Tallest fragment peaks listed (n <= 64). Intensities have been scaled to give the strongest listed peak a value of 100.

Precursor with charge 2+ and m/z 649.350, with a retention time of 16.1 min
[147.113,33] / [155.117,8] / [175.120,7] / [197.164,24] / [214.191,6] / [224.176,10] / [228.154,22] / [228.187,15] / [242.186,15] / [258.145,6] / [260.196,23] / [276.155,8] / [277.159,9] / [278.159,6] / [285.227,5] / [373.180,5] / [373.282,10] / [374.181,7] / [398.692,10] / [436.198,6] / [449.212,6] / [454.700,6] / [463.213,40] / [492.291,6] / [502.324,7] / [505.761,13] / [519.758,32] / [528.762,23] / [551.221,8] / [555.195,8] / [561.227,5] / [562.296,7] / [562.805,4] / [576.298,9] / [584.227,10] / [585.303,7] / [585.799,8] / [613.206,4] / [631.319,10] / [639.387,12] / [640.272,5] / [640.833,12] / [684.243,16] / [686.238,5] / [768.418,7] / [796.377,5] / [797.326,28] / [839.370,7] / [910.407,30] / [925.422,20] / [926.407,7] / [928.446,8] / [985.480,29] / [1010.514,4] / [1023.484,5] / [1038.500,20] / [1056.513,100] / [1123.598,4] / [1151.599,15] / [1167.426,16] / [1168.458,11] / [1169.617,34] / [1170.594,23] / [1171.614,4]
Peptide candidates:
#1 KIAGC(+57.02)EHELLK (99%)
Chemical formula: C56H96N16O17S
Monoisotopic mass: 1296.6860 Da
Bond coverage: 10 of 10
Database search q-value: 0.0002
Precursor neutral mass: 1296.685 Da
Stretches of unproven order: none
Fragment assignments: 147.113: y1; 214.191: a2; 224.176: b2-H2O; 242.186: b2; 260.196: y2; 285.227: a3; 373.282: y3; 398.692: b7(2+); 454.700: b8-NH3(2+); 463.213: b8(2+); 502.324: y4; 519.758: b9(2+); 528.762: y9(2+); 576.298: b10(2+); 585.303: y10(2+); 639.387: y5; 640.833: prec-NH3(2+); 768.418: y6; 796.377: b7; 925.422: b8; 928.446: y7; 985.480: y8; 1010.514: a9; 1038.500: b9; 1056.513: y9; 1123.598: a10; 1151.599: b10

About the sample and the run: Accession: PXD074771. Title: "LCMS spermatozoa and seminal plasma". organism=Equus caballus. Paired proteomic comparison of seminal plasma and spermatozoa fractions obtained from the same ejaculates of adult stallions. The aim is to compare abundance-based functional specialization between the two semen compartments. Conditions of this sample: material: spermatozoa (semen pellet). The proteins were cleaved with trypsin. The mass spectrometer used was Q Exactive HF, with HCD as the fragmentation method.